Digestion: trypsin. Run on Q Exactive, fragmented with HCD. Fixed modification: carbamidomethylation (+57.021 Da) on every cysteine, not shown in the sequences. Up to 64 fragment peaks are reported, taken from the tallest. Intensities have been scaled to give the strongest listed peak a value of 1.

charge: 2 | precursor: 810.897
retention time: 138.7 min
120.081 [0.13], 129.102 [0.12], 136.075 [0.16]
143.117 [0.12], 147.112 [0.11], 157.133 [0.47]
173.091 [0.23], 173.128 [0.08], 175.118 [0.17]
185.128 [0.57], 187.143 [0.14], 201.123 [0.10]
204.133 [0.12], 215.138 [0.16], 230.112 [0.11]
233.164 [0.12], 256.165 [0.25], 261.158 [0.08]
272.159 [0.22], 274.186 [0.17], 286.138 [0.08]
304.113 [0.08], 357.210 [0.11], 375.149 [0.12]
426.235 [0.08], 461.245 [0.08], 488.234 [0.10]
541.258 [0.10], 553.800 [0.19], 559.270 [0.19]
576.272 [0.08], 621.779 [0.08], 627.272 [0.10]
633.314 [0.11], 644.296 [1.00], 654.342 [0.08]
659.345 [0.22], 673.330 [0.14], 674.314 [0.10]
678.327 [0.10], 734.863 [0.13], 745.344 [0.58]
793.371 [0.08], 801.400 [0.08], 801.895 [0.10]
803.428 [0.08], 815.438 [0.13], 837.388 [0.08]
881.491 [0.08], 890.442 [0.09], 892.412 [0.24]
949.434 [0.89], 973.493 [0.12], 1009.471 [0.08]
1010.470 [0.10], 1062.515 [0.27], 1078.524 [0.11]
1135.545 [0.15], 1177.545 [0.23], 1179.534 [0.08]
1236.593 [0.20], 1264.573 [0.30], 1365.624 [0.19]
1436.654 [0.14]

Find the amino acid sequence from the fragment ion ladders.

A neutral mass of 1619.779 Da follows from the precursor at m/z 810.897 with charge 2+.

y series from the C-terminal end, starting value H2O + H+ (19.018):
y1 147.112: +128.094 = K
y2 204.133: +57.021 = G
y 644.296: +440.163 = a stretch that the mass alone does not identify
y 745.344: +101.048 = T
y 892.412: +147.068 = F
y 949.434: +57.022 = G
y 1062.515: +113.081 = L/I
y 1177.545: +115.030 = D
y 1264.573: +87.028 = S
y 1365.624: +101.051 = T
y 1436.654: +71.030 = A
Last y -> MH+ (whole peptide): 184.13 = a gap that fits A + L/I (order open)

Take a proton (1.007) as the start and read the b series from the N-terminus:
b2 185.128: +184.121 = a gap that fits A + L/I (order open)
b3 256.165: +71.037 = A
b4 357.210: +101.045 = T
b6 559.270: +202.060 = a gap that fits A + M, or D + S (order open)

These singly charged ions give only part of the sequence: <gap 184.121>ATSDLGFT<gap 440.163>GK. Each L may be isoleucine.

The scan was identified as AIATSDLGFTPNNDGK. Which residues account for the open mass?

184.121: AI, 184.121 by calculation
440.163: PNND, 440.166 by calculation
The peptide's calculated mass is 1619.779 Da.

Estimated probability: 0.99
Ion assignments:
- 644.30: y6
- 949.43: y9
- 745.34: y7
- 185.13: b2
- 157.13: a2
- 1264.57: y12
- 1062.52: y10
- 256.17: b3
- 892.41: y8
- 173.09: int AT
- 1177.55: y11
- 1365.62: y13
- 559.27: b6
- 1436.65: y14
- 120.08: immonium F
- 375.15: int ATSD
- 129.10: y1-H2O
- 204.13: y2
- 147.11: y1
- 357.21: b4
- 801.90: precursor-H2O²⁺
- 674.31: y13-H2O²⁺
- 627.27: y6-NH3
- 541.26: b6-H2O
- 426.24: b5-H2O
- 654.34: b7-H2O
- 304.11: int TSD
- 286.14: int DLG